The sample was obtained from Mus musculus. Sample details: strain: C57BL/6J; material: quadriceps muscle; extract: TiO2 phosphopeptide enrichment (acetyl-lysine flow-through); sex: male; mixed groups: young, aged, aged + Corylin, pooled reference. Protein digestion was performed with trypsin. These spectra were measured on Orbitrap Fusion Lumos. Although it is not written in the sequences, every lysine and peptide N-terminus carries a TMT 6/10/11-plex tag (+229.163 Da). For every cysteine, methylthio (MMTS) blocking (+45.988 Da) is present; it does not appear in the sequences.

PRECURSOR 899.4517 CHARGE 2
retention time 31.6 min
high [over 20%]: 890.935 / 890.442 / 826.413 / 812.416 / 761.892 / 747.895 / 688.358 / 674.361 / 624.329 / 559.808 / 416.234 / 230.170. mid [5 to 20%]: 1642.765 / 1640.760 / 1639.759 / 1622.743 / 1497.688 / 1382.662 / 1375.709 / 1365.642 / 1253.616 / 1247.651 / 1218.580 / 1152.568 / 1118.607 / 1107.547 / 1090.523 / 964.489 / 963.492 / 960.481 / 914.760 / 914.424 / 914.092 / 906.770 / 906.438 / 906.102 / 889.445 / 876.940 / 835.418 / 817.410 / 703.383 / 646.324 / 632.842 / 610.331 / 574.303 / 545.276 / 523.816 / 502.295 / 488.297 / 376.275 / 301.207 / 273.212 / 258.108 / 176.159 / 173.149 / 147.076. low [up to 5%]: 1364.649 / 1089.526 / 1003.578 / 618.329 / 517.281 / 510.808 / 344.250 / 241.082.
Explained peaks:
- 826.41: b10(2+)
- 559.81: b6(2+)
- 688.36: b8(2+)
- 230.17: whole tag
- 761.89: b9(2+)
- 416.23: b2
- 624.33: b7(2+)
- 890.94: precursor-NH3(2+)
- 890.44: precursor-H2O(2+)
- 301.21: b1
- 545.28: b3
- 273.21: a1
- 1118.61: b6
- 1382.66: y9
- 1497.69: y10
- 147.08: y1
- 1152.57: y7
- 1365.64: y9-NH3
- 258.11: y2-H2O
- 1247.65: b7
- 646.32: b4
- 703.38: DETK internal
- 1253.62: y8
- 502.30: b5(2+)
- 1375.71: b8
- 817.41: b10-H2O(2+)
- 1003.58: b5
- 618.33: a4
- 517.28: a3
- 1364.65: y9-H2O
Putative peptide: ADETKDEQFEQ - 99%
Modifications: only the fixed ones
Elemental formula: C71[13C]8H122N16[15N]2O29
Theoretical neutral mass: 1796.8834 Da
Precursor mass error: +3.0 ppm
Intensity explained: 65%
Backbone bonds with an ion: 10 of 10
Source protein: Myc box-dependent-interacting protein 1 (Bin1, O08539)
Residues: 36-46
Order taken from the database: none